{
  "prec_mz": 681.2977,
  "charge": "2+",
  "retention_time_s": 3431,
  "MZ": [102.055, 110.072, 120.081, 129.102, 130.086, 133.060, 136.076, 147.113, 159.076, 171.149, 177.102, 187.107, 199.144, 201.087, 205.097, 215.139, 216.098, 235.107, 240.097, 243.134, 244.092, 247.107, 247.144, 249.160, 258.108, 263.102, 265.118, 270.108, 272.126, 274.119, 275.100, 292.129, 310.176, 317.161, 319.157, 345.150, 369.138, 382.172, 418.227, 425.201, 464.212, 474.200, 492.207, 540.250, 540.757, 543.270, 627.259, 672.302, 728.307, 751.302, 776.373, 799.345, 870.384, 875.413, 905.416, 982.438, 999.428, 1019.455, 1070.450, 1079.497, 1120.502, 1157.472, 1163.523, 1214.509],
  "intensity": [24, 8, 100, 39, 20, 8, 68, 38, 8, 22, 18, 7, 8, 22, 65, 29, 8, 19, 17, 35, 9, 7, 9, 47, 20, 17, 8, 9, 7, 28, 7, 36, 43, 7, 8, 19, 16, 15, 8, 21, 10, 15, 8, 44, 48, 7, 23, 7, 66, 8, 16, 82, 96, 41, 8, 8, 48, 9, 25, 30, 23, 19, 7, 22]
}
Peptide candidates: {"FGSAEAATSDDYK": "almost certain, 99%"}
PTMs: none | Elemental formula: C58H84N14O24 | Precursor mass error: +1.9 ppm | Intensity explained: 61%
Fragment assignments: 147.113: y1, 310.176: y2, 425.201: y3, 627.259: y5, 728.307: y6, 799.345: y7, 870.384: y8, 999.428: y9, 1070.450: y10, 1214.509: y12, 205.097: b2, 292.129: b3, 492.207: b5, 129.102: y1-H2O, 130.086: y1-NH3, 274.119: b3-H2O, 345.150: b4-H2O, 474.200: b5-H2O, 177.102: a2, 464.212: a5, 159.076: int(SA), 201.087: int(AE), 216.098: int(GSA), 272.126: int(AEA), 102.055: immonium E, 120.081: immonium F, 136.076: immonium Y

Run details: Organism(s): Homo sapiens. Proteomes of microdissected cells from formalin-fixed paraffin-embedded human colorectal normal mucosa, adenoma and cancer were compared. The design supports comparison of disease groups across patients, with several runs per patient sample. The sample: material: colorectal tissue, microdissected cells (FFPE); clinical group: adenoma. Note that fragmentation was by HCD.